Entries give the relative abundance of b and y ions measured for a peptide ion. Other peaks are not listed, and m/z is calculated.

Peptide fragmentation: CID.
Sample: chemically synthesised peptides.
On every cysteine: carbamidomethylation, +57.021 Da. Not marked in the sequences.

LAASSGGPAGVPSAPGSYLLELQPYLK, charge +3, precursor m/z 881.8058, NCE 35
pico 260.1969 intens. 2 "y2"
pico 423.2602 intens. 4 "y3"
pico 430.2296 intens. 1 "b5"
pico 487.2511 intens. 2 "b6"
pico 502.2948 intens. 3 "y8^2"
pico 520.3130 intens. 100 "y4"
pico 544.2725 intens. 3 "b7"
pico 558.8368 intens. 3 "y9^2"
pico 640.3685 intens. 3 "y10^2"
pico 641.3253 intens. 3 "b8"
pico 648.3715 intens. 51 "y5"
pico 683.8845 intens. 2 "y11^2"
pico 712.3624 intens. 7 "b9"
pico 760.9216 intens. 4 "y13^2"
pico 761.4556 intens. 82 "y6"
pico 769.3839 intens. 7 "b10"
pico 796.4401 intens. 5 "y14^2"
pico 839.9562 intens. 8 "y15^2"
pico 868.4523 intens. 79 "b11"
pico 888.4825 intens. 3 "y16^2"
pico 890.4982 intens. 42 "y7"
pico 938.0167 intens. 7 "y17^2"
pico 965.5051 intens. 2 "b12"
pico 966.5275 intens. 9 "y18^2"
pico 1002.0460 intens. 9 "y19^2"
pico 1003.5823 intens. 41 "y8"
pico 1050.5724 intens. 10 "y20^2"
pico 1052.5371 intens. 3 "b13"
pico 1079.0831 intens. 10 "y21^2"
pico 1107.5939 intens. 17 "y22^2"
pico 1116.6664 intens. 15 "y9"
pico 1123.5742 intens. 19 "b14"
pico 1151.1099 intens. 6 "y23^2"
pico 1194.6259 intens. 14 "y24^2"
pico 1230.1445 intens. 7 "y25^2"
pico 1265.6631 intens. 4 "y26^2"
pico 1279.7296 intens. 7 "y10"
pico 1366.7617 intens. 1 "y11"
pico 1423.7832 intens. 3 "y12"
pico 1520.8359 intens. 7 "y13"
pico 1527.7438 intens. 2 "b18"
pico 1640.8279 intens. 1 "b19"
pico 1775.9578 intens. 2 "y16"

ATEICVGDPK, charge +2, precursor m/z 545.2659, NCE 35
pico 173.0921 intens. 7 "b2"
pico 244.1656 intens. 93 "y2"
pico 258.1448 intens. 3 "y5^2"
pico 302.1347 intens. 17 "b3"
pico 338.1602 intens. 2 "y6^2"
pico 359.1925 intens. 44 "y3"
pico 394.7022 intens. 1 "y7^2"
pico 415.2187 intens. 20 "b4"
pico 416.2140 intens. 59 "y4"
pico 459.2235 intens. 25 "y8^2"
pico 509.7473 intens. 14 "y9^2"
pico 515.2824 intens. 24 "y5"
pico 575.2494 intens. 8 "b5"
pico 674.3178 intens. 35 "b6"
pico 675.3130 intens. 89 "y6"
pico 731.3392 intens. 40 "b7"
pico 788.3971 intens. 53 "y7"
pico 846.3662 intens. 100 "b8"
pico 917.4397 intens. 43 "y8"
pico 943.4189 intens. 2 "b9"

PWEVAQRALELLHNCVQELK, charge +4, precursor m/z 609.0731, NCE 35
pico 260.1969 intens. 7 "y2"
pico 284.1393 intens. 9 "b2"
pico 413.1819 intens. 3 "b3"
pico 445.7237 intens. 1 "y7^2"
pico 469.7458 intens. 2 "b8^2"
pico 512.2504 intens. 2 "b4"
pico 514.2531 intens. 6 "y8^2"
pico 515.2842 intens. 7 "b13^3"
pico 517.2980 intens. 3 "y4"
pico 526.2878 intens. 1 "b9^2"
pico 553.2985 intens. 2 "b14^3"
pico 570.7952 intens. 2 "y9^2"
pico 574.9822 intens. 1 "y14^3"
pico 583.2875 intens. 2 "b5"
pico 590.8091 intens. 13 "b10^2"
pico 616.3665 intens. 1 "y5"
pico 627.3372 intens. 3 "y10^2"
pico 639.6649 intens. 4 "b16^3"
pico 641.3474 intens. 3 "y16^3"
pico 647.3511 intens. 3 "b11^2"
pico 674.3702 intens. 14 "y17^3"
pico 682.3510 intens. 11 "b17^3"
pico 691.8585 intens. 1 "y11^2"
pico 703.8932 intens. 1 "b12^2"
pico 711.3461 intens. 10 "b6"
pico 717.3844 intens. 100 "y18^3"
pico 725.3652 intens. 3 "b18^3"
pico 748.4005 intens. 2 "y12^2"
pico 772.4226 intens. 2 "b13^2"
pico 776.3971 intens. 4 "y6"
pico 779.4108 intens. 69 "y19^3"
pico 783.9191 intens. 3 "y13^2"
pico 829.4441 intens. 1 "b14^2"
pico 890.4400 intens. 8 "y7"
pico 909.4594 intens. 4 "b15^2"
pico 938.4843 intens. 1 "b8"
pico 958.9936 intens. 11 "b16^2"
pico 1011.0516 intens. 2 "y17^2"
pico 1023.0229 intens. 7 "b17^2"
pico 1027.4989 intens. 3 "y8"
pico 1087.5442 intens. 4 "b18^2"

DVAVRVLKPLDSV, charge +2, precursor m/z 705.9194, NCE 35
pico 215.1026 intens. 1 "b2"
pico 286.1397 intens. 3 "b3"
pico 385.2082 intens. 2 "b4"
pico 489.8084 intens. 2 "b9^2"
pico 513.8190 intens. 2 "y9^2"
pico 530.2820 intens. 47 "y5"
pico 541.3093 intens. 11 "b5"
pico 546.3504 intens. 5 "b10^2"
pico 563.3531 intens. 1 "y10^2"
pico 598.8717 intens. 8 "y11^2"
pico 603.8639 intens. 33 "b11^2"
pico 640.3777 intens. 9 "b6"
pico 647.3799 intens. 8 "b12^2"
pico 648.4059 intens. 20 "y12^2"
pico 658.3770 intens. 16 "y6"
pico 753.4617 intens. 48 "b7"
pico 771.4611 intens. 3 "y7"
pico 870.5295 intens. 2 "y8"
pico 881.5567 intens. 100 "b8"
pico 1026.6306 intens. 2 "y9"
pico 1091.6935 intens. 2 "b10"
pico 1196.7361 intens. 2 "y11"

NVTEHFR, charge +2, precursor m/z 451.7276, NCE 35
pico 175.1190 intens. 2 "y1"
pico 214.1186 intens. 17 "b2"
pico 315.1663 intens. 2 "b3"
pico 322.1874 intens. 7 "y2"
pico 345.1719 intens. 21 "y5^2"
pico 394.7061 intens. 10 "y6^2"
pico 444.2089 intens. 12 "b4"
pico 459.2463 intens. 10 "y3"
pico 581.2678 intens. 4 "b5"
pico 588.2889 intens. 14 "y4"
pico 689.3365 intens. 100 "y5"
pico 728.3362 intens. 2 "b6"

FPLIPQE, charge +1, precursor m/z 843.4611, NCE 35
pico 276.1190 intens. 1 "y2"
pico 358.2125 intens. 10 "b3"
pico 373.1718 intens. 100 "y3"
pico 471.2966 intens. 31 "b4"
pico 486.2558 intens. 6 "y4"
pico 568.3494 intens. 2 "b5"
pico 696.4079 intens. 11 "b6"

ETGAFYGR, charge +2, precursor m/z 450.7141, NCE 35
pico 175.1190 intens. 2 "y1"
pico 231.0975 intens. 5 "b2"
pico 232.1404 intens. 60 "y2"
pico 271.6397 intens. 2 "y4^2"
pico 335.6690 intens. 7 "y6^2"
pico 359.1561 intens. 3 "b4"
pico 395.2037 intens. 95 "y3"
pico 506.2245 intens. 2 "b5"
pico 542.2722 intens. 100 "y4"
pico 613.3093 intens. 3 "y5"
pico 670.3307 intens. 16 "y6"

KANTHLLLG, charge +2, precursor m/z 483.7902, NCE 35
pico 189.1234 intens. 8 "y2"
pico 302.2074 intens. 2 "y3"
pico 333.1901 intens. 6 "b6^2"
pico 389.7321 intens. 42 "b7^2"
pico 415.2915 intens. 2 "y4"
pico 446.2742 intens. 100 "b8^2"
pico 552.3504 intens. 6 "y5"
pico 665.3729 intens. 9 "b6"
pico 778.4570 intens. 20 "b7"
pico 838.4781 intens. 2 "y8"

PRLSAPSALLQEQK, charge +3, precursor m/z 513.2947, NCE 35
pico 147.1128 intens. 1 "y1"
pico 254.1611 intens. 1 "b2"
pico 275.1714 intens. 7 "y2"
pico 311.6872 intens. 6 "b6^2"
pico 323.1819 intens. 16 "y5^2"
pico 355.2032 intens. 7 "b7^2"
pico 379.7240 intens. 16 "y6^2"
pico 390.7218 intens. 42 "b8^2"
pico 404.2140 intens. 15 "y3"
pico 415.2425 intens. 7 "y7^2"
pico 447.2638 intens. 100 "b9^2"
pico 503.8058 intens. 74 "b10^2"
pico 507.2849 intens. 64 "y9^2"
pico 525.3143 intens. 11 "b5"
pico 532.2725 intens. 55 "y4"
pico 567.8351 intens. 42 "b11^2"
pico 622.3671 intens. 2 "b6"
pico 632.3564 intens. 22 "b12^2"
pico 645.3566 intens. 64 "y5"
pico 696.3857 intens. 63 "b13^2"
pico 709.3992 intens. 5 "b7"
pico 758.4407 intens. 18 "y6"
pico 780.4363 intens. 19 "b8"
pico 829.4778 intens. 2 "y7"
pico 893.5203 intens. 11 "b9"
pico 916.5098 intens. 3 "y8"

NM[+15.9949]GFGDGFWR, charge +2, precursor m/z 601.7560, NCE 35
pico 175.1190 intens. 2 "y1"
pico 262.0856 intens. 28 "b2"
pico 319.1071 intens. 9 "b3"
pico 361.1983 intens. 21 "y2"
pico 442.7061 intens. 2 "y7^2"
pico 466.1755 intens. 18 "b4"
pico 508.2667 intens. 4 "y3"
pico 523.1970 intens. 2 "b5"
pico 544.7346 intens. 19 "y9^2"
pico 565.2881 intens. 28 "y4"
pico 638.2239 intens. 11 "b6"
pico 680.3151 intens. 9 "y5"
pico 737.3365 intens. 63 "y6"
pico 842.3138 intens. 4 "b8"
pico 884.4050 intens. 16 "y7"
pico 941.4265 intens. 100 "y8"
pico 1028.3931 intens. 3 "b9"

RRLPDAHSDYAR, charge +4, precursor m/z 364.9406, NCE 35
pico 157.1084 intens. 7 "b2^2"
pico 175.1190 intens. 10 "y1"
pico 205.1133 intens. 2 "y3^2"
pico 213.6504 intens. 2 "b3^2"
pico 246.1561 intens. 13 "y2"
pico 250.1173 intens. 2 "y6^3"
pico 262.6268 intens. 1 "y4^2"
pico 273.7963 intens. 32 "y7^3"
pico 282.8279 intens. 19 "b7^3"
pico 306.1428 intens. 13 "y5^2"
pico 312.1386 intens. 14 "y8^3"
pico 313.2095 intens. 12 "b2"
pico 319.6903 intens. 100 "b5^2"
pico 344.4896 intens. 44 "y9^3"
pico 350.1809 intens. 62 "b9^3"
pico 355.2088 intens. 13 "b6^2"
pico 374.6723 intens. 5 "y6^2"
pico 382.1842 intens. 1 "y10^3"
pico 404.5354 intens. 5 "b10^3"
pico 409.2194 intens. 53 "y3"
pico 410.1908 intens. 50 "y7^2"
pico 423.7383 intens. 69 "b7^2"
pico 426.2935 intens. 2 "b3"
pico 428.2144 intens. 5 "b11^3"
pico 434.2180 intens. 2 "y11^3"
pico 467.7043 intens. 6 "y8^2"
pico 516.2307 intens. 6 "y9^2"
pico 524.2463 intens. 16 "y4"
pico 524.7678 intens. 7 "b9^2"
pico 611.2784 intens. 12 "y5"